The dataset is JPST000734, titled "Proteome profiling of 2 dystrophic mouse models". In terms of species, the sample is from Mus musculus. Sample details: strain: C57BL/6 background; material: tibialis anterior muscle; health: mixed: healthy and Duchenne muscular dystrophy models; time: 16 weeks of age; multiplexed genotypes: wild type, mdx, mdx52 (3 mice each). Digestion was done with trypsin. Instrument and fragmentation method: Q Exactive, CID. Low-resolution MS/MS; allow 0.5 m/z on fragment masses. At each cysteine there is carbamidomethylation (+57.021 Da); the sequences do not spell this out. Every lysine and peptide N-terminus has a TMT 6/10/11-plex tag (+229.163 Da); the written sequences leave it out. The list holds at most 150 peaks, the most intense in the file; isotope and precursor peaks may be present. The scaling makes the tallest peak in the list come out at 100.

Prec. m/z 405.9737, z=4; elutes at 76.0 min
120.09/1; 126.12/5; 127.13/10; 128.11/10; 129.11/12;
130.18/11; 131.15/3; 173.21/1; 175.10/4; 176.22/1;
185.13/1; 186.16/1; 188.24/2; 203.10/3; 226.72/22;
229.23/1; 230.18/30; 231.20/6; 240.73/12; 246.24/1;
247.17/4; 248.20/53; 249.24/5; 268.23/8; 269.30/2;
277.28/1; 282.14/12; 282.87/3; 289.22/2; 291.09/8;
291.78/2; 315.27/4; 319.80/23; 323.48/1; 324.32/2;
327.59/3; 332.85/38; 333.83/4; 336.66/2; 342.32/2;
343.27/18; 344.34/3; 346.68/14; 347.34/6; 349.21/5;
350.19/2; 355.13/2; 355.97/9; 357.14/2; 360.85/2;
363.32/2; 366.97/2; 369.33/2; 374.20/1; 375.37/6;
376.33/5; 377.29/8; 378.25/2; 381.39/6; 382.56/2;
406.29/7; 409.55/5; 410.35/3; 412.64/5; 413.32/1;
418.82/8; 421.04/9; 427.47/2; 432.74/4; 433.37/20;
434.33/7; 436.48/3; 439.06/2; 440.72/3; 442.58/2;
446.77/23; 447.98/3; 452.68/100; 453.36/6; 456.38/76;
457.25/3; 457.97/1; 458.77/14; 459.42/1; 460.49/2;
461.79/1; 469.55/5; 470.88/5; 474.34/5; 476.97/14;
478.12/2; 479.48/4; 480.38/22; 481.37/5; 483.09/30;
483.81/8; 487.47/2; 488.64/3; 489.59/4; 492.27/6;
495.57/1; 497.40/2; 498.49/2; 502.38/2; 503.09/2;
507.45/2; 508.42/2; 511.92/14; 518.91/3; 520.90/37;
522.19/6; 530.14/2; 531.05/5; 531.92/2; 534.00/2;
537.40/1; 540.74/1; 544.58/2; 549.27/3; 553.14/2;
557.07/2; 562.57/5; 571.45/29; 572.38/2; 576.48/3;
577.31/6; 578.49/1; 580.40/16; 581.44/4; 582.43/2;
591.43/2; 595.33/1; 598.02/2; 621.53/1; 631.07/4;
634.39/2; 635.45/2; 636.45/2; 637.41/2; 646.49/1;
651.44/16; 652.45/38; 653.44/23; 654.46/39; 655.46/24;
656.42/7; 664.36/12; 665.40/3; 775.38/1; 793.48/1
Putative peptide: SYETMLSFGK - 90%
Elemental formula: C68[13C]8H119N13[15N]2O21S
Mass error: +1.4 ppm
Backbone bonds with an ion: 4 of 9
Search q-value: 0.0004
Protein: Receptor expression-enhancing protein 4 (Reep4, Q8K072)
Species: Mus musculus
Residues the ladder does not order: S1-Y2, E3-T4, M5-S7, G9-K10
Peak annotations:
y2	433.37
y2 isotope	434.33
y6++	456.38
b2	480.38
b2 isotope	481.37
y8++	571.45
y3	580.40